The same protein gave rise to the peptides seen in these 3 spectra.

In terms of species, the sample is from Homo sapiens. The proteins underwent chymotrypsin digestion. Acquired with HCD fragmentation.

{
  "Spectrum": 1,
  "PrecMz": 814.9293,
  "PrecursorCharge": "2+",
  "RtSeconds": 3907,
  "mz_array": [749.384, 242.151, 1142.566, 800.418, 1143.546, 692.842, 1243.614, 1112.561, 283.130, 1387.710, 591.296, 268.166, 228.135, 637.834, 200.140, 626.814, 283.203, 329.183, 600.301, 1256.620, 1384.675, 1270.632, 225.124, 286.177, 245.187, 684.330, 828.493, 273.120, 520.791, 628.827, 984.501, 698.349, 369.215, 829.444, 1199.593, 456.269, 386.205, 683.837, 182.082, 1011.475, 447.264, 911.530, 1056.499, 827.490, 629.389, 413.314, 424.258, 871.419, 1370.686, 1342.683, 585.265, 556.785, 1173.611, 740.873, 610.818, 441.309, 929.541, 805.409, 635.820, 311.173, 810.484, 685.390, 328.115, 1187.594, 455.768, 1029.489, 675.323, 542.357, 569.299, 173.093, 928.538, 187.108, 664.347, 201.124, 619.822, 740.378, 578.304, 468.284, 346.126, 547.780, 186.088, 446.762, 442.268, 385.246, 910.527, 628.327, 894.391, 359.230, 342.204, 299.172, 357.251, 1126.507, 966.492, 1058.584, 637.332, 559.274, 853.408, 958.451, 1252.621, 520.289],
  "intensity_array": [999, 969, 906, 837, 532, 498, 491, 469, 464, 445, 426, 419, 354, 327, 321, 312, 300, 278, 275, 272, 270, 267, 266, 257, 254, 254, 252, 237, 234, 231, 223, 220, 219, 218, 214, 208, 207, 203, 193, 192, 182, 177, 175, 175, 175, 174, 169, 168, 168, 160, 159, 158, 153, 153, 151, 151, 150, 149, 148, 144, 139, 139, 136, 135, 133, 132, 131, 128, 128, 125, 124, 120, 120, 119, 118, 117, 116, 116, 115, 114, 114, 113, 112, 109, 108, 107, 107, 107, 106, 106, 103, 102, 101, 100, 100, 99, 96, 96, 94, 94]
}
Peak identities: y2 at 245.187, y3 at 359.230, y8 at 829.444, y11 at 1187.594, y13 at 1387.710, b2 at 242.151, b3 at 329.183, b4 at 442.268, b6 at 685.390, b7 at 800.418, b9 at 984.501, b10 at 1112.561, b10²⁺ at 556.785, b11 at 1199.593, b11²⁺ at 600.301, b12 at 1270.632, b12²⁺ at 635.820, b13 at 1384.675, b13²⁺ at 692.842, b14²⁺ at 749.384, y3-NH3 at 342.204, y6-NH3 at 628.327, y13-NH3 at 1370.686, b2-NH3 at 225.124, b3-H2O at 311.173, b4-H2O at 424.258, b9-H2O at 966.492, b10-H2O²⁺ at 547.780, b11-H2O²⁺ at 591.296, b12-H2O at 1252.621, b12-H2O²⁺ at 626.814, b13-H2O²⁺ at 683.837, b13-NH3²⁺ at 684.330, b14-H2O²⁺ at 740.378, b14-NH3²⁺ at 740.873, int. AN at 186.088, int. NL-CO at 200.140, int. SL at 201.124, int. NL at 228.135, int. SAN at 273.120, int. ANL at 299.172, int. DDP at 328.115, int. SANL at 386.205, int. PSQSAN at 585.265
Peptide call: IQSLKDDPSQSANLL [0.99]

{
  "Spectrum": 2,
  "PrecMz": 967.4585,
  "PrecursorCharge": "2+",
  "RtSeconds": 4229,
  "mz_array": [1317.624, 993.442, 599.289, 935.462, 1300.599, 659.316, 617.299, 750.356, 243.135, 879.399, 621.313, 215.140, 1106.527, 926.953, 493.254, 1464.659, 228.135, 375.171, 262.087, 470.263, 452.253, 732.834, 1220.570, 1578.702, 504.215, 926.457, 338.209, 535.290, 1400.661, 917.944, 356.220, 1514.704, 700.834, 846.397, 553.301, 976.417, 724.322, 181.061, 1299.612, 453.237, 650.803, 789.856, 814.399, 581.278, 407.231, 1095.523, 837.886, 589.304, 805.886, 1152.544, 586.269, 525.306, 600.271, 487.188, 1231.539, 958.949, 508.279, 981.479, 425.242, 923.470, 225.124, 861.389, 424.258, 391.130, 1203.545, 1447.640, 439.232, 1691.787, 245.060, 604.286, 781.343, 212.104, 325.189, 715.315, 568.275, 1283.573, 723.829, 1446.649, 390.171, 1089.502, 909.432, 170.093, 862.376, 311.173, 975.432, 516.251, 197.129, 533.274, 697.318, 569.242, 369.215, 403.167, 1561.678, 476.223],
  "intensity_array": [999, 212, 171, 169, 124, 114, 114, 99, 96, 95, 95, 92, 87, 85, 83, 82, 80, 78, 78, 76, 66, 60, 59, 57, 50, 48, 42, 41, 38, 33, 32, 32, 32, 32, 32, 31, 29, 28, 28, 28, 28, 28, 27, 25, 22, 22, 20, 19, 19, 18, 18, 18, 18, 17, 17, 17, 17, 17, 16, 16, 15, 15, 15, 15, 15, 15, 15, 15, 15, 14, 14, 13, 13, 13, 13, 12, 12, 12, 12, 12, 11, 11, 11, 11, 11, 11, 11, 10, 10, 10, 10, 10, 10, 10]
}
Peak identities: y4 at 493.254, y5 at 621.313, y6 at 750.356, y7 at 879.399, y8 at 993.442, y9 at 1106.527, y10 at 1220.570, y11 at 1317.624, y11²⁺ at 659.316, y12 at 1464.659, y12²⁺ at 732.834, y13 at 1578.702, y13²⁺ at 789.856, y14 at 1691.787, y14²⁺ at 846.397, b2 at 243.135, b3 at 356.220, b4 at 470.263, b5 at 617.299, y4-NH3 at 476.223, y5-NH3 at 604.286, y7-H2O at 861.389, y7-NH3 at 862.376, y8-H2O at 975.432, y8-NH3 at 976.417, y9-NH3 at 1089.502, y10-NH3 at 1203.545, y11-H2O at 1299.612, y11-NH3 at 1300.599, y11-NH3²⁺ at 650.803, y12-CH4SO at 1400.661, y12-H2O at 1446.649, y12-NH3 at 1447.640, y12-CH4SO²⁺ at 700.834, y12-H2O²⁺ at 723.829, y12-NH3²⁺ at 724.322, y13-CH4SO at 1514.704, y13-NH3 at 1561.678, y13-NH3²⁺ at 781.343, y14-CH4SO²⁺ at 814.399, y14-NH3²⁺ at 837.886, b2-H2O at 225.124, b3-H2O at 338.209, b4-H2O at 452.253, b4-NH3 at 453.237, b5-CH4SO at 553.301, b5-H2O at 599.289, b5-NH3 at 600.271, b8-H2O at 923.470, a2 at 215.140, a5 at 589.304, precursor-CH4SO²⁺ at 935.462, precursor-NH3²⁺ at 958.949, int. PN at 212.104, int. LN at 228.135, int. NM[Oxidation] at 262.087, int. PNL at 325.189, int. LNM[Oxidation] at 375.171, int. PNLN at 439.232, int. PNLNE at 568.275, int. PNLNEE at 697.318
Peptide call: EILNM[Oxidation]PNLNEEQRNGF [0.99]

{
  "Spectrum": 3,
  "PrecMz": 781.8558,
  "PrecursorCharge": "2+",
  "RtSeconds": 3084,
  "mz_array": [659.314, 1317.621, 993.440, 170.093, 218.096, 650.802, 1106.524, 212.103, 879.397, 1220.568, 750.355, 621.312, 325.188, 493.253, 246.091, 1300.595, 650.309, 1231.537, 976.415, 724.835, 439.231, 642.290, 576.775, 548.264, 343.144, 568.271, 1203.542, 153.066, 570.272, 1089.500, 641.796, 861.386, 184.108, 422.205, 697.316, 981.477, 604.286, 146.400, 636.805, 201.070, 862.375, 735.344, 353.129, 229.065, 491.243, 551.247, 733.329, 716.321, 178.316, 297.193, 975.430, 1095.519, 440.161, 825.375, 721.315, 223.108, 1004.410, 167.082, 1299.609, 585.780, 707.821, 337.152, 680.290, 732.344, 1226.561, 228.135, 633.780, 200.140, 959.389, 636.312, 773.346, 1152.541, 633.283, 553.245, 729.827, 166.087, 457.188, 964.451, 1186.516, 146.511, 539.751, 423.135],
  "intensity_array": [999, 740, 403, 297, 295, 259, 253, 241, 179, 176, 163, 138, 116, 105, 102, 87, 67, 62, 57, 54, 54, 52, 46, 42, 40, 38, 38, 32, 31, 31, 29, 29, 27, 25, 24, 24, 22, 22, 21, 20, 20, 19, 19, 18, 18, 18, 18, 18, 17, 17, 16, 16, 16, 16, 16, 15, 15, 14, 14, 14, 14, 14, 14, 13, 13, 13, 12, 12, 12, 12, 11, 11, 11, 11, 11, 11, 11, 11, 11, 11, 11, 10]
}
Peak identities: y1 at 166.087, y2 at 223.108, y3 at 337.152, y4 at 493.253, y5 at 621.312, y6 at 750.355, y7 at 879.397, y8 at 993.440, y9 at 1106.524, y10 at 1220.568, y11 at 1317.621, y11²⁺ at 659.314, y12²⁺ at 724.835, b2 at 246.091, b3 at 343.144, b4 at 457.188, b5 at 570.272, b10 at 1226.561, y5-NH3 at 604.286, y6-H2O at 732.344, y6-NH3 at 733.329, y7-H2O at 861.386, y7-NH3 at 862.375, y8-H2O at 975.430, y8-NH3 at 976.415, y9-NH3 at 1089.500, y10-NH3 at 1203.542, y11-H2O at 1299.609, y11-NH3 at 1300.595, y11-H2O²⁺ at 650.309, y11-NH3²⁺ at 650.802, y12-NH3²⁺ at 716.321, b2-NH3 at 229.065, b4-NH3 at 440.161, b5-NH3 at 553.245, a2 at 218.096, precursor-NH3²⁺ at 773.346, int. PN-CO at 184.108, int. NL-CO at 200.140, int. PN at 212.103, int. NL at 228.135, int. PNL at 325.188, int. PNLN at 439.231, int. PNLNE at 568.271, int. PNLNEE at 697.316
Peptide call: NMPNLNEEQRNGF [0.99]

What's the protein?
Immunoglobulin G-binding protein A (spa, P38507, Staphylococcus aureus).

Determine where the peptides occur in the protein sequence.
EILNMPNLNEEQRNGF (110-125), NMPNLNEEQRNGF (113-125), IQSLKDDPSQSANLL (184-198).

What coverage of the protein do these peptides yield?
31 out of 508 residues (6%).